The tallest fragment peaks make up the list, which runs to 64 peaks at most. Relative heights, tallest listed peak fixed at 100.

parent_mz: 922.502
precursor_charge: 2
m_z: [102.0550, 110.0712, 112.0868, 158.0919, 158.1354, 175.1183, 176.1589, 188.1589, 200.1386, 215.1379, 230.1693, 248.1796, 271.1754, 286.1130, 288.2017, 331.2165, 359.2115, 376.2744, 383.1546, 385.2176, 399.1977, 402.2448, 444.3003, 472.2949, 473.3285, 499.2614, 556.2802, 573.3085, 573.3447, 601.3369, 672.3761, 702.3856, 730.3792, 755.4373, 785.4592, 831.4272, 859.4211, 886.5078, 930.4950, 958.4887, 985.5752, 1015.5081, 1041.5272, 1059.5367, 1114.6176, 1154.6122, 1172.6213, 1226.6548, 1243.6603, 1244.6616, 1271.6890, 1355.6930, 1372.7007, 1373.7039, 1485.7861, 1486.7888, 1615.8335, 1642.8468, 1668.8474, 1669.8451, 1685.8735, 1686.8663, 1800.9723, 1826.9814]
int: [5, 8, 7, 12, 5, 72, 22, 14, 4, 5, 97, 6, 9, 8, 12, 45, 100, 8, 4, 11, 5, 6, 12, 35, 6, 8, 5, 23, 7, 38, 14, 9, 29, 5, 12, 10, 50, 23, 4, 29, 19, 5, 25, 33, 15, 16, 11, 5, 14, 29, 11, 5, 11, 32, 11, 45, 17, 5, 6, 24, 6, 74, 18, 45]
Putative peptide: [TMT6plex]-ELEEEVTLVGNNLR
Conf.: 99%
Molecular formula: C76[13C]4H135N20[15N]O28; Share of listed intensity explained: 68%; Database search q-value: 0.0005; Order not fixed by the main ion series: G10-N11
Fragment ions:
102.0550 immonium E
112.0868 immonium R-NH3
158.0919 y1-NH3
175.1183 y1
215.1379 int TL
230.1693 whole tag
271.1754 y2-NH3
286.1130 int GNN
288.2017 y2
331.2165 a1
359.2115 b1
385.2176 y3-NH3
399.1977 int GNNL
402.2448 y3
444.3003 a2
472.2949 b2
499.2614 y4-NH3
556.2802 y5-NH3
573.3085 y5
573.3447 a3
601.3369 b3
672.3761 y6
702.3856 a4
730.3792 b4
785.4592 y7
831.4272 a5
859.4211 b5
886.5078 y8
930.4950 a6
958.4887 b6
985.5752 y9
1041.5272 b7-H2O
1059.5367 b7
1114.6176 y10
1154.6122 b8-H2O
1172.6213 b8
1243.6603 y11
1271.6890 b9
1372.7007 y12
1485.7861 y13

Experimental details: Organism(s): Nematostella vectensis. The sample: material: decellularized mesoglea (extracellular matrix). Protein digestion was performed with trypsin. Measured on Q Exactive.